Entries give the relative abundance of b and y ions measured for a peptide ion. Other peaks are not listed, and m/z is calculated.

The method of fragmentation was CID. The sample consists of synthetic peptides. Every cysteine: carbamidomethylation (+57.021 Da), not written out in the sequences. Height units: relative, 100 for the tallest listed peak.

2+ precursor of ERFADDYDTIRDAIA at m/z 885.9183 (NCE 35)
1568.70(17) = b13
1497.66(1) = b12
1485.69(8) = y13
1382.63(1) = b11
1338.62(5) = y12
1267.58(8) = y11
1226.53(1) = b10
1152.55(75) = y10
1113.45(8) = b9
1037.53(100) = y9
1012.40(60) = b8
897.37(5) = b7
874.46(9) = y8
841.39(91) = b14^2+
821.40(79) = y14^2+
784.85(23) = b13^2+
759.44(86) = y7
749.33(63) = b12^2+
743.35(11) = y13^2+
734.31(94) = b6
691.82(15) = b11^2+
669.81(11) = y12^2+
658.39(10) = y6
634.29(1) = y11^2+
619.28(66) = b5
576.78(2) = y10^2+
557.23(7) = b9^2+
545.30(10) = y5
504.26(5) = b4
449.19(2) = b7^2+
433.22(1) = b3
389.20(3) = y4
380.22(1) = y7^2+
286.15(3) = b2

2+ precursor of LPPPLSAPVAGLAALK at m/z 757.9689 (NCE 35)
1368.82(5) = b15
1304.79(14) = y14
1255.74(3) = b14
1207.74(3) = y13
1184.70(1) = b13
1113.67(72) = b12
1110.69(1) = y12
1000.58(100) = b11
997.60(2) = y11
943.56(1) = b10
910.57(4) = y10
872.52(2) = b9
839.53(4) = y9
773.46(1) = b8
742.48(2) = y8
701.43(17) = y15^2+
676.40(2) = b7
652.90(54) = y14^2+
643.41(6) = y7
605.37(1) = b6
604.37(2) = y13^2+
572.38(6) = y6
518.33(2) = b5
515.36(17) = y5
499.31(1) = y11^2+
420.27(1) = y9^2+
405.25(1) = b4
402.27(13) = y4
331.23(1) = y3
308.20(1) = b3
260.20(2) = y2

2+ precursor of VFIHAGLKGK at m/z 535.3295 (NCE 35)
970.58(2) = y9
923.55(7) = b9
866.52(23) = b8
823.51(52) = y8
738.43(20) = b7
710.43(100) = y7
625.35(6) = b6
573.37(75) = y6
568.32(28) = b5
502.33(47) = y5
497.29(28) = b4
485.80(36) = y9^2+
462.28(3) = b9^2+
445.31(7) = y4
433.77(1) = b8^2+
412.26(76) = y8^2+
369.72(1) = b7^2+
360.23(5) = b3
355.72(39) = y7^2+
332.23(7) = y3
313.18(1) = b6^2+
287.19(1) = y6^2+
247.14(43) = b2
204.13(13) = y2

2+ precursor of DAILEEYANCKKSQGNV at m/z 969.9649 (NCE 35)
1707.80(1) = b15
1650.78(1) = b14
1639.77(8) = y14
1526.69(22) = y13
1522.72(11) = b13
1435.69(39) = b12
1397.65(30) = y12
1307.59(4) = b11
1268.61(53) = y11
1179.50(16) = b10
1105.54(54) = y10
1034.50(53) = y9
1019.47(6) = b9
920.46(100) = y8
912.45(63) = y16^2+
911.43(73) = b16^2+
905.43(22) = b8
876.93(28) = y15^2+
854.40(8) = b15^2+
834.39(19) = b7
825.89(17) = b14^2+
820.39(52) = y14^2+
763.85(20) = y13^2+
761.86(11) = b13^2+
760.43(19) = y7
718.35(1) = b12^2+
699.33(17) = y12^2+
671.32(18) = b6
654.30(3) = b11^2+
634.81(8) = y11^2+
632.34(39) = y6
553.27(2) = y10^2+
542.28(9) = b5
504.24(8) = y5
417.21(4) = y4
413.24(7) = b4
300.16(11) = b3
289.15(1) = y3

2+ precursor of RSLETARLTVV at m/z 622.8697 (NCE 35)
1127.65(1) = b10
1088.63(59) = y10
1028.58(2) = b9
1001.60(19) = y9
927.54(8) = b8
888.51(12) = y8
814.45(4) = b7
759.47(93) = y7
658.42(32) = y6
658.35(32) = b6
587.39(35) = y5
587.31(35) = b5
564.33(100) = b10^2+
514.80(57) = b9^2+
501.30(9) = y9^2+
486.27(65) = b4
464.27(13) = b8^2+
431.29(5) = y4
407.73(74) = b7^2+
380.24(1) = y7^2+
357.22(13) = b3
318.20(2) = y3
294.20(1) = y5^2+
294.16(1) = b5^2+
244.14(4) = b2
217.15(6) = y2

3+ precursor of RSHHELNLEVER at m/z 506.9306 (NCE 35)
1138.59(1) = y9
1116.55(1) = b9
1001.53(9) = y8
987.51(1) = b8
874.43(4) = b7
872.48(34) = y7
760.38(21) = b6
759.40(46) = y6
681.84(4) = y11^2+
672.84(30) = b11^2+
647.30(10) = b5
645.36(30) = y5
638.33(5) = y10^2+
608.32(10) = b10^2+
569.80(38) = y9^2+
558.78(16) = b9^2+
532.27(37) = y4
518.26(20) = b4
501.27(44) = y8^2+
494.26(43) = b8^2+
437.72(73) = b7^2+
403.23(20) = y3
381.20(100) = b3
380.70(100) = b6^2+
324.15(83) = b5^2+
323.18(2) = y5^2+
304.16(4) = y2
259.63(23) = b4^2+
244.14(3) = b2
202.12(1) = y3^2+
191.10(1) = b3^2+
175.12(12) = y1

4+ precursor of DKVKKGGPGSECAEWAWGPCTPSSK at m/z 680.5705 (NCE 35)
1443.69(1) = b14
1243.61(1) = b12
1243.57(1) = b23^2+
1151.52(2) = b21^2+
1101.00(1) = b20^2+
1090.50(1) = y10
1019.46(24) = y9
972.46(31) = b18^2+
954.54(1) = b10
943.95(44) = b17^2+
926.89(1) = y16^2+
868.75(1) = y24^3+
850.91(67) = b16^2+
833.38(53) = y8
829.38(5) = b23^3+
818.85(5) = y14^2+
815.39(19) = b15^2+
800.37(5) = b22^3+
793.03(4) = y22^3+
776.36(62) = y7
734.33(7) = b20^3+
722.35(13) = b14^2+
713.43(1) = b7
703.31(3) = y12^2+
656.41(2) = b6
638.79(11) = y11^2+
629.63(100) = b17^3+
622.31(6) = b12^2+
599.39(5) = b5
567.61(32) = b16^3+
545.75(3) = y10^2+
543.93(8) = b15^3+
542.29(1) = b11^2+
519.28(3) = y5
510.23(42) = y9^2+
481.90(4) = b14^3+
471.29(2) = b4
438.89(1) = b13^3+
418.23(19) = y4
417.19(27) = y8^2+
415.21(1) = b12^3+
388.68(21) = y7^2+
361.86(1) = b11^3+
357.22(1) = b7^2+
343.20(1) = b3
340.16(1) = y6^2+
321.18(1) = y3
300.20(1) = b5^2+
244.13(1) = b2
234.14(1) = y2
209.62(1) = y4^2+
200.47(1) = b5^3+

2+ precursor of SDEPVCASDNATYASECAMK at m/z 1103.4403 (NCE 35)
1928.73(4) = b18
1874.77(1) = y17
1857.69(3) = b17
1777.72(2) = y16
1697.66(6) = b16
1678.65(41) = y15
1568.62(4) = b15
1518.62(31) = y14
1481.58(15) = b14
1447.58(52) = y13
1410.55(15) = b13
1360.55(21) = y12
1247.48(11) = b12
1245.52(21) = y11
1146.44(10) = b11
1131.48(17) = y10
1075.40(5) = b10
1060.44(34) = y9
1059.92(1) = y19^2+
1002.41(14) = y18^2+
961.36(7) = b9
959.40(34) = y8
937.89(100) = y17^2+
889.36(1) = y16^2+
846.33(6) = b8
839.83(6) = y15^2+
796.33(43) = y7
759.30(12) = b7
725.30(34) = y6
724.30(1) = y13^2+
688.26(5) = b6
638.26(7) = y5
623.27(1) = y11^2+
566.24(1) = y10^2+
528.23(8) = b5
509.22(9) = y4
429.16(1) = b4
349.19(2) = y3